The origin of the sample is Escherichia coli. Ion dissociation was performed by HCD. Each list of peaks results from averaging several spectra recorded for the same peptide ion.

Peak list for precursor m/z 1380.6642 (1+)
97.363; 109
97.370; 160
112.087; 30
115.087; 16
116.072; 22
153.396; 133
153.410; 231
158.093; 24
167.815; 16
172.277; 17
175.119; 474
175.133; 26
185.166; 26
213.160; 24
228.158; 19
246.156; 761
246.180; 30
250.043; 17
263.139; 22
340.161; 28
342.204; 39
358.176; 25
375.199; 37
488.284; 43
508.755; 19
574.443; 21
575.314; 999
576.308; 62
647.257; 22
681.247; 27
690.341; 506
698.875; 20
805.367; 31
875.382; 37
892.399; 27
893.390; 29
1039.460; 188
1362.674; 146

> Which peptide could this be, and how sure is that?
VIEFSDDSIEAR
P(correct): 0.99

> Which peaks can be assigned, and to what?
| m/z | ion |
|---|---|
| 112.087 | imm. R-17 |
| 175.119 | y1 |
| 185.166 | a2 |
| 213.160 | b2 |
| 246.156 | y2 |
| 342.204 | b3 |
| 375.199 | y3 |
| 488.284 | y4 |
| 575.314 | y5 |
| 576.308 | b5 |
| 690.341 | y6 |
| 805.367 | y7 |
| 875.382 | b8-18 |
| 892.399 | y8 |
| 893.390 | b8 |
| 1039.460 | y9 |

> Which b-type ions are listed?
b2, b3, b5 and b8.

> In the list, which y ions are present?
y1, y2, y3, y4, y5, y6, y7, y8 and y9.

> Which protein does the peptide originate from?
Ferric uptake regulation protein (fur, P0A9A9), residues 99 to 110.